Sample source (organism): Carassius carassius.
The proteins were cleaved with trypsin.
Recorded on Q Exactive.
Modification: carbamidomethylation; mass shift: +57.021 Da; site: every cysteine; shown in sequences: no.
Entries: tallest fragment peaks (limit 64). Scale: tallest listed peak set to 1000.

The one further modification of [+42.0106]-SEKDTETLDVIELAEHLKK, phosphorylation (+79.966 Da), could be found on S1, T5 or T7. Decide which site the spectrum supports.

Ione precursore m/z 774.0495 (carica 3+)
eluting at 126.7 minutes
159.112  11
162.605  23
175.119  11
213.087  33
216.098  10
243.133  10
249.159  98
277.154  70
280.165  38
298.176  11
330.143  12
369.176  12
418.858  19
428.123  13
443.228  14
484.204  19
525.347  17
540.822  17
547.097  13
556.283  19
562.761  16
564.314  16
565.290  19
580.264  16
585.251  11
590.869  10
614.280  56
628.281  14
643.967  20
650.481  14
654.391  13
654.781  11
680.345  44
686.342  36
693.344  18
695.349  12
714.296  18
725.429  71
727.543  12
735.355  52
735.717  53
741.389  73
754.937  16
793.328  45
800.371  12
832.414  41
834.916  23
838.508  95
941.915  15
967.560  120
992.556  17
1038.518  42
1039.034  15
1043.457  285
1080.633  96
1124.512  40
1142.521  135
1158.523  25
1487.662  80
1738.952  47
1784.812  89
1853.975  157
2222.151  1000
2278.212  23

The modification lies on S1, hence [+42.0106]-S[+79.9663]EKDTETLDVIELAEHLKK. The site that agrees with y15 at 1738.952 and y16 at 1853.975 is S1 and not T5. The evidence from y13(2+) at 754.937, y15 at 1738.952 and y16 at 1853.975 fits S1 and not T7.

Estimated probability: 98%
Interpreted peaks: 525.347 -> y4; 654.391 -> y5; 725.429 -> y6; 838.508 -> y7; 967.560 -> y8; 1080.633 -> y9; 540.822 -> y9(2+); 754.937 -> y13(2+); 1738.952 -> y15; 1853.975 -> y16; 369.176 -> b3-H3PO4; 484.204 -> b4-H3PO4; 585.251 -> b5-H3PO4; 714.296 -> b6-H3PO4; 1043.457 -> b9-H3PO4; 1142.521 -> b10-H3PO4; 1038.518 -> b18-H3PO4(2+); 741.389 -> precursor-H3PO4(3+)